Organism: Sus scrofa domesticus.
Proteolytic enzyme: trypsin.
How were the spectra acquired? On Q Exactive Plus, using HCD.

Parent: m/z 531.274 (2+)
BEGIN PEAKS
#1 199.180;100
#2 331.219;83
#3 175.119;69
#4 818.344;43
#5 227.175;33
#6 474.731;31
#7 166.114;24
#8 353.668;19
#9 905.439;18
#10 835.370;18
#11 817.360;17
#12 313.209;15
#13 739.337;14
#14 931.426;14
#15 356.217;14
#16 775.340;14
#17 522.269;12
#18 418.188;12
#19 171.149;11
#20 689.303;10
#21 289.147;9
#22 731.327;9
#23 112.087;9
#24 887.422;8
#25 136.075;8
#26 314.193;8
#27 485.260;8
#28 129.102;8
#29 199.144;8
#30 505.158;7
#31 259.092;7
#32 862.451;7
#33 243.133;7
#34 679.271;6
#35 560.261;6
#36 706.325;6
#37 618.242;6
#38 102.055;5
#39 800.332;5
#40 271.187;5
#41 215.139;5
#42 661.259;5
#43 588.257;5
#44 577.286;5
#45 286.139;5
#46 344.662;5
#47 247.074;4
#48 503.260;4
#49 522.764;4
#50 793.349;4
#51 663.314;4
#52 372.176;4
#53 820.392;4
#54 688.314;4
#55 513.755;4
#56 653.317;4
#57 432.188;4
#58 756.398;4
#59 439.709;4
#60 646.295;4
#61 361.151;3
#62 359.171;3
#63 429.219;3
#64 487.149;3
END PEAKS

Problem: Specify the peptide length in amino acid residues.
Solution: Residue count: 8.

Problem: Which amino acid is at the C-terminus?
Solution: Arginine, R.

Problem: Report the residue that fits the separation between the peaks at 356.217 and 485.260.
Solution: The two peaks differ by 129.043; this matches glutamate (E), residue mass 129.043.

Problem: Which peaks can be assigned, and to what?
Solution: 102.055 -> E immonium; 112.087 -> R-NH3 immonium; 175.119 -> y1+; 199.180 -> a2+; 215.139 -> internal-IE-CO; 227.175 -> b2+; 243.133 -> internal-IE; 247.074 -> internal-MD; 259.092 -> internal-EE; 289.147 -> y4++; 313.209 -> y2-H2O+; 314.193 -> y2-NH3+; 331.219 -> y2+; 344.662 -> y5-H2O++; 353.668 -> y5++; 356.217 -> b3+; 372.176 -> internal-IEE; 418.188 -> y6++; 429.219 -> y3-NH3+; 474.731 -> y7++; 485.260 -> b4+; 505.158 -> internal-EEMD; 522.269 -> precursor-H2O++; 522.764 -> precursor-NH3++; 560.261 -> y4-NH3+; 577.286 -> y4+; 688.314 -> y5-H2O+; 689.303 -> y5-NH3+; 706.325 -> y5+; 731.327 -> b6+; 817.360 -> y6-H2O+; 818.344 -> y6-NH3+; 835.370 -> y6+; 887.422 -> b7+; 931.426 -> y7-NH3+

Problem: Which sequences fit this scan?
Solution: IIEEMDRR (0.99)